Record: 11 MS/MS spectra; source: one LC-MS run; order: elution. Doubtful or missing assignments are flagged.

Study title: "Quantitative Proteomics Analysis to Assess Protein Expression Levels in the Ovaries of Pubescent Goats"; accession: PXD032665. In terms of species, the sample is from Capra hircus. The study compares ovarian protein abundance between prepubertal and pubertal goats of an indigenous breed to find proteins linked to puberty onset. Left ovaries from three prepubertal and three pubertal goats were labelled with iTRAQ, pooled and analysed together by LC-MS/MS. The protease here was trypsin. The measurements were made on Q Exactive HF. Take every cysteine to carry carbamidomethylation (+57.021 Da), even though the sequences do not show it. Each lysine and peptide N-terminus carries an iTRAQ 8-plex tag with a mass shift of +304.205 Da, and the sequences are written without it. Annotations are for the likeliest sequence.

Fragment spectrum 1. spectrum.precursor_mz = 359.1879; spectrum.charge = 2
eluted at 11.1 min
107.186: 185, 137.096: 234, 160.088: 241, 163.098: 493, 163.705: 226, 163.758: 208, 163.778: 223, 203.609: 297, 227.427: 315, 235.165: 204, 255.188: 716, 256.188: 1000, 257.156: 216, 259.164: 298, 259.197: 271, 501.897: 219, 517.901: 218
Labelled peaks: nothing assigned
Peptide call: no reliable match

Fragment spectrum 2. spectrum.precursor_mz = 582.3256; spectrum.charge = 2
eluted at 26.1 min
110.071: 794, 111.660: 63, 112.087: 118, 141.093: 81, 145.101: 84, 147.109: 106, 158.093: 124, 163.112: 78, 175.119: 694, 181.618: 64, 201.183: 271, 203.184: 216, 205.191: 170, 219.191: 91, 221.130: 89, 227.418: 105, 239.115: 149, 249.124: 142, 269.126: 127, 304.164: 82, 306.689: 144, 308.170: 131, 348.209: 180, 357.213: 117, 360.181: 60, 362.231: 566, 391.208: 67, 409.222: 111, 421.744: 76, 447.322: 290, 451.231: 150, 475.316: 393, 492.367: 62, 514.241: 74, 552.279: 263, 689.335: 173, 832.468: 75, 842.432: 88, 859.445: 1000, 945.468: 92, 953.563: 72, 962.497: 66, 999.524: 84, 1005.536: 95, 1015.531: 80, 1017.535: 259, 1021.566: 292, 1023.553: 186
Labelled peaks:
ion	m/z
y1 +R	175.119
y2 +E	304.164
y3 +F	451.231
y4 +T	552.279
y5 +H	689.335
b1 +G	362.231
b2 +L	475.316
b4^2 +HT	357.213
y1-17	158.093
b4-18^2	348.209
b5-18^2	421.744
a2	447.322
int TF-28	221.130
int HT	239.115
int TF	249.124
imm(H)	110.071
imm(R-17)	112.087
Peptide call: GLHTFER (85%)
Mods: only the fixed ones
Theoretical neutral mass: 1162.6402 Da
Mass error: -3.0 ppm
Bond coverage: 6 of 6
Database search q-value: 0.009

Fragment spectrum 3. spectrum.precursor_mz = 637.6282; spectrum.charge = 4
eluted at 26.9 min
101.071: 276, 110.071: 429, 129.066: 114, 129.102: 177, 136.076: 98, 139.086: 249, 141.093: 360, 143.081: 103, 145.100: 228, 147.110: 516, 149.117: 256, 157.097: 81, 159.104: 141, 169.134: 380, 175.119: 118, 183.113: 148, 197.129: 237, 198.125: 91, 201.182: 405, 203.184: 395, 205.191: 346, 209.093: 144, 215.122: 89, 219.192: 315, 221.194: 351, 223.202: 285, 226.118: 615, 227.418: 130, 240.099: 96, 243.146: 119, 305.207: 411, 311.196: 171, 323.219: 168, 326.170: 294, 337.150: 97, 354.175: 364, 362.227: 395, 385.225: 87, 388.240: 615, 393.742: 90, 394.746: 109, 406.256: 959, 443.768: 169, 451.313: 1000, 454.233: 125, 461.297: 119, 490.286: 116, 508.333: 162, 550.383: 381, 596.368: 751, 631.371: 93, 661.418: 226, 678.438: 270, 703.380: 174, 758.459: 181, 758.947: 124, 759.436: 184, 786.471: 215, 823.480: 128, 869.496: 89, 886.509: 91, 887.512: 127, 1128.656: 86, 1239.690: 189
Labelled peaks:
ion	m/z
y1 +K	451.313
y2 +V	550.383
y3 +Q	678.438
b1 +T	406.256
b3 +PQ	631.371
b4 +Q	759.436
b5^2 +K	596.368
b8^2 +PVE	758.947
y3-17	661.418
y5-17	886.509
y5-17^2	443.768
int PVE	326.170
int PQQ	354.175
int PQQK	786.471
imm(Q)	101.071
Peptide call: TPQQKPVEQPQQVK (95%)
Mods: only the fixed ones
Theoretical neutral mass: 2546.4948 Da
Mass error: -4.4 ppm
Bond coverage: 8 of 13
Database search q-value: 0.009

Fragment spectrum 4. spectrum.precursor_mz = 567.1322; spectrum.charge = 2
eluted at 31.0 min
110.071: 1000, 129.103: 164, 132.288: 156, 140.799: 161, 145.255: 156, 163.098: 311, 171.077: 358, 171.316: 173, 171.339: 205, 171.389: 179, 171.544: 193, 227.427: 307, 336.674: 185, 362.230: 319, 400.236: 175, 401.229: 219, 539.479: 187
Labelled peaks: nothing assigned
Peptide call: none found

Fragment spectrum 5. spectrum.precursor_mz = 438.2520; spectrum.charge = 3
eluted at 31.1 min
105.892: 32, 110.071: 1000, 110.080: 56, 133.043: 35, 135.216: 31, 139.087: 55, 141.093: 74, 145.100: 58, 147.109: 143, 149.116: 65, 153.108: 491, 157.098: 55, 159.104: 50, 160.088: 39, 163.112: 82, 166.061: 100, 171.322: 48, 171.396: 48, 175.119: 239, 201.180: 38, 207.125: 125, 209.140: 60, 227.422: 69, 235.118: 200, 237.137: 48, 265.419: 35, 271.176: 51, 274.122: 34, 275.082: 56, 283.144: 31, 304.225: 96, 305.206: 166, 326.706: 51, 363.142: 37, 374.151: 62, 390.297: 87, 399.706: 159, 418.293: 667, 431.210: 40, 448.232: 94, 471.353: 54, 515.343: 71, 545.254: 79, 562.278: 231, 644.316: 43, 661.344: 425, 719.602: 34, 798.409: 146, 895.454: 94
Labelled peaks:
ion	m/z
y1 +R	175.119
y3 +CI	448.232
y4 +N	562.278
y5 +V	661.344
y6 +H	798.409
y6^2	399.706
y7 +P	895.454
b1 +I	418.293
b2 +P	515.343
b3^2 +H	326.706
y2-17	271.176
y3-17	431.210
y4-17	545.254
y5-17	644.316
a1	390.297
int PH-28	207.125
int PH	235.118
int CI	274.122
int NC	275.082
int VNC	374.151
imm(H)	110.071
imm(C(cam))	133.043
Peptide call: IPHVNCIR (95%)
Mods: only the fixed ones
Theoretical neutral mass: 1311.7388 Da
Mass error: -3.5 ppm
Bond coverage: 6 of 7
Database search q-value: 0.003

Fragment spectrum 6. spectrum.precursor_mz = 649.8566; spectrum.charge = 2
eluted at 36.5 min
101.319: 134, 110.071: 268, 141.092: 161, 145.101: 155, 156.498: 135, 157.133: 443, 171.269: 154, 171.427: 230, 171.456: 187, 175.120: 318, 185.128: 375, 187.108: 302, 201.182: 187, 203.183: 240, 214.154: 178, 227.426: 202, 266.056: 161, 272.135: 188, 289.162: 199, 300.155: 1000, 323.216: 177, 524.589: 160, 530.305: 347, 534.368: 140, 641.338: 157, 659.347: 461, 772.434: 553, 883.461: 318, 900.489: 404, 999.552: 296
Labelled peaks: nothing assigned
Peptide call: no reliable match

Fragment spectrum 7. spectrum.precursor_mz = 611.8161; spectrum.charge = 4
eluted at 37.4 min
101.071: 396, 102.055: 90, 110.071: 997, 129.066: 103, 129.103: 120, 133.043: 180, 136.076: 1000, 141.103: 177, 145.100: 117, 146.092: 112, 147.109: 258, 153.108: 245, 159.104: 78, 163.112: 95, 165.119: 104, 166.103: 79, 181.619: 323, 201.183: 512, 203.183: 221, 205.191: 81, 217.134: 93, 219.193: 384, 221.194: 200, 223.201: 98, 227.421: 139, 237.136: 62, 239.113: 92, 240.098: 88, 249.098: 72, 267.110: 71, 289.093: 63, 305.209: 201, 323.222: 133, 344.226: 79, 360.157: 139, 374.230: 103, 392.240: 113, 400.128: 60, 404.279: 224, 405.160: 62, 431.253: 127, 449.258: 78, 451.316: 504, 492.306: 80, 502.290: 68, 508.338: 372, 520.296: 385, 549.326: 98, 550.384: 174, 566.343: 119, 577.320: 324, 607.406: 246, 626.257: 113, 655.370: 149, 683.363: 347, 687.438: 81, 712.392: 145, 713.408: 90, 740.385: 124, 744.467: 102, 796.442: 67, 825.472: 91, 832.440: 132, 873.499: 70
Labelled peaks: nothing assigned
Peptide call: unidentified

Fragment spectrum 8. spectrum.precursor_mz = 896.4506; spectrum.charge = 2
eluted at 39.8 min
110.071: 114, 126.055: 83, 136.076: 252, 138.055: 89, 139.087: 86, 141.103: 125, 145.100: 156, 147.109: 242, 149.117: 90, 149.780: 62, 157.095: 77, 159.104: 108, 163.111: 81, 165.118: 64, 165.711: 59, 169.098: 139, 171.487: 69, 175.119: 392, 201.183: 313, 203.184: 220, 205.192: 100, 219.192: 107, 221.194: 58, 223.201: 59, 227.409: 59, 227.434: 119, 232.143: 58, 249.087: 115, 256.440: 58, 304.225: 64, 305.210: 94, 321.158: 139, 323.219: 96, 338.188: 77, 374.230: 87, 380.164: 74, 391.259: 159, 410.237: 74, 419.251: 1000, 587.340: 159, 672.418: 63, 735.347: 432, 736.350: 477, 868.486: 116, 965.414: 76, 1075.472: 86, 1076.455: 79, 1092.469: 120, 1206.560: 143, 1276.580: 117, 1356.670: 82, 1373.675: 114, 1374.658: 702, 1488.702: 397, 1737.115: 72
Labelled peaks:
ion	m/z
y1 +R	175.119
y2 +Y	338.188
y5 +FSY	735.347
y8 +QND	1092.469
y10 +AI	1276.580
y11 +P	1373.675
b1 +N	419.251
b3 +PA	587.340
y2-17	321.158
a1	391.259
int PAIQ	410.237
imm(Y)	136.076
whole tag	305.210
Peptide call: NPAIQNDFSYYR (80%)

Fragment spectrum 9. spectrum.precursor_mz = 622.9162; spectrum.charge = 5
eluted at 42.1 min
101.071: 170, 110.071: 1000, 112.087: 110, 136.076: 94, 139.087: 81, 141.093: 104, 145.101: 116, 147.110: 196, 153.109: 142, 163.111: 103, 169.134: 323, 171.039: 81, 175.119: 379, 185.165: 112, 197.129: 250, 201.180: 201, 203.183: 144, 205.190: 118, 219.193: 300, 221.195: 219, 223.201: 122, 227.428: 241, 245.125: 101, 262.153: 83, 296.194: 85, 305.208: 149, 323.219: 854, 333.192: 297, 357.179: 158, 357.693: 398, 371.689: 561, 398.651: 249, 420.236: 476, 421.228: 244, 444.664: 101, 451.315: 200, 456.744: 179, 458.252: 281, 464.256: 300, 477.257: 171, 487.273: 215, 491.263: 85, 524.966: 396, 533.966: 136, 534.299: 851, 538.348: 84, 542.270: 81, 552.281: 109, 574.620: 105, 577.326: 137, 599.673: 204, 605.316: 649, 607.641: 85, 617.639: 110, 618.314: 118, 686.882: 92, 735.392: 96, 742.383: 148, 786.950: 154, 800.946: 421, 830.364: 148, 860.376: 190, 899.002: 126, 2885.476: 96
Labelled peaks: nothing assigned
Peptide call: unassigned

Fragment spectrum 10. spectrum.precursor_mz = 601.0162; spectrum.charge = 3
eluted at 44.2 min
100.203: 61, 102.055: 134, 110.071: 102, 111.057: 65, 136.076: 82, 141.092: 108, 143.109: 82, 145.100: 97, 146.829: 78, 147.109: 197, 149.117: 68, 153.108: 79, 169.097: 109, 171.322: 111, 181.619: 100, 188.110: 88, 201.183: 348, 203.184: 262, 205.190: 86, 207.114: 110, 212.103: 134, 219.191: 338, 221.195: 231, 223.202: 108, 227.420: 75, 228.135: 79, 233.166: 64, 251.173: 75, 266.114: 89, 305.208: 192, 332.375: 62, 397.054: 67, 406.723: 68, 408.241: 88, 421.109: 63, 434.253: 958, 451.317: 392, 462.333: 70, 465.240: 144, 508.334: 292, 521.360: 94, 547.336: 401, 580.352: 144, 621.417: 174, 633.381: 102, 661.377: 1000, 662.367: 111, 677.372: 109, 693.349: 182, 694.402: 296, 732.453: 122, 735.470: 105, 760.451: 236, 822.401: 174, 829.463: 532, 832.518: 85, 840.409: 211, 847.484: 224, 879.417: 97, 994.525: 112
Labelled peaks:
ion	m/z
y1 +K	451.317
y2 +E	580.352
y3 +N	694.402
b1 +E	434.253
b2 +L	547.336
b3 +N	661.377
b4 +V	760.451
b5 +S	847.484
y3-17	677.372
b5-18	829.463
a3	633.381
a4	732.453
int LN	228.135
imm(E)	102.055
Peptide call: ELNVSFINEK (95%)
Mods: only the fixed ones
Theoretical neutral mass: 1800.0243 Da
Mass error: +1.4 ppm
Bond coverage: 8 of 9
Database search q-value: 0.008

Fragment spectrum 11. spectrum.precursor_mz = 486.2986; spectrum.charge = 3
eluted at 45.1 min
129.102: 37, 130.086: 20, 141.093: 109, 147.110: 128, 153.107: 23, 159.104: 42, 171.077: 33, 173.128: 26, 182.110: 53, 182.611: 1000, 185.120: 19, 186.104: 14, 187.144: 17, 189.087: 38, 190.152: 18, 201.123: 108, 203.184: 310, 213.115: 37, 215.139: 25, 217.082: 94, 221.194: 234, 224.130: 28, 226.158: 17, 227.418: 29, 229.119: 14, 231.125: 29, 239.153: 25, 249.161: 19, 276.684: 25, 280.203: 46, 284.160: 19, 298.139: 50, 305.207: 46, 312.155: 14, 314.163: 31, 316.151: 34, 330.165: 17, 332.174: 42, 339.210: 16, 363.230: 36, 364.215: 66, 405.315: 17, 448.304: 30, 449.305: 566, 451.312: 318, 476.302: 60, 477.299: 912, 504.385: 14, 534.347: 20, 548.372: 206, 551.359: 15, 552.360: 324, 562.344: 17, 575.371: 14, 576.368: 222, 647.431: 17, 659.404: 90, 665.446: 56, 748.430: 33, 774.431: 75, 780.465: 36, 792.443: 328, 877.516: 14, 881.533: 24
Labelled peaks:
ion	m/z
y1 +K	451.312
y1^2	226.158
y2 +T	552.360
y2^2	276.684
y3 +L	665.446
y4 +D	780.465
b2 +AT	477.299
b5 +TVD	792.443
y2-18	534.347
y3-18	647.431
b4-18	659.404
b5-18	774.431
a2	449.305
int TV-28	173.128
int TV	201.123
int DLT-18	312.155
int DLT	330.165
whole tag	305.207
Peptide call: ATTVDLTK (60%); alternatively ATVTDLTK (5%)